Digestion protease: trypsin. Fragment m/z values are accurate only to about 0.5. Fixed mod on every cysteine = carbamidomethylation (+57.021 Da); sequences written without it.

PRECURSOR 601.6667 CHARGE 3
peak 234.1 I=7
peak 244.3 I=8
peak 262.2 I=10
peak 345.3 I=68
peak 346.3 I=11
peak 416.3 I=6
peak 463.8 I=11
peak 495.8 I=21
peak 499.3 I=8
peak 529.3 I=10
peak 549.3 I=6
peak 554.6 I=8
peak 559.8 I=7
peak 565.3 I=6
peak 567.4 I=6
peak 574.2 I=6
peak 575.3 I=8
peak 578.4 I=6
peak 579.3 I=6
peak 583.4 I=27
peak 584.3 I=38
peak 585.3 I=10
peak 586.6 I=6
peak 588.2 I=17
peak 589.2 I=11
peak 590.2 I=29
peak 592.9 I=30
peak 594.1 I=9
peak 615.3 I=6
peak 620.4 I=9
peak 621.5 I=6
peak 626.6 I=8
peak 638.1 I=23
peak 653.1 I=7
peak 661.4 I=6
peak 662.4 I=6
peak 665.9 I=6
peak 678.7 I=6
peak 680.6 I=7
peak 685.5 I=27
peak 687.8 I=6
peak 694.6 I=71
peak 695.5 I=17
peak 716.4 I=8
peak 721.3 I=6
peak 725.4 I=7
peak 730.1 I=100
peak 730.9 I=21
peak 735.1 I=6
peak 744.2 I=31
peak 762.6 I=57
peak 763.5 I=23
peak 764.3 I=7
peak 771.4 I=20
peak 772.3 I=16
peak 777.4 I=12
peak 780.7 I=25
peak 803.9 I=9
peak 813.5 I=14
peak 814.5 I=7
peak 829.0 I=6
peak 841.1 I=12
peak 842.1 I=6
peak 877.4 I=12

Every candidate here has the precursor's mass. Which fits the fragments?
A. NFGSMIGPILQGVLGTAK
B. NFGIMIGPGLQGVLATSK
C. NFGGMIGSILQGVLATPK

Select C (NFGGMIGSILQGVLATPK).

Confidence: high
Interpreted peaks: 730.1 b15++; 694.6 b14++; 345.3 y3; 762.6 y16-H2O++; 685.5 y7; 780.7 b16++; 638.1 b13++; 495.8 b10++; 771.4 y16++ or b16-H2O++; 813.5 y8; 877.4 b9; 463.8 y9++; 529.3 y5; 262.2 b2; 620.4 b6; 244.3 y2; 234.1 a2; 814.5 y8 isotope; 416.3 y4; 829.0 b17++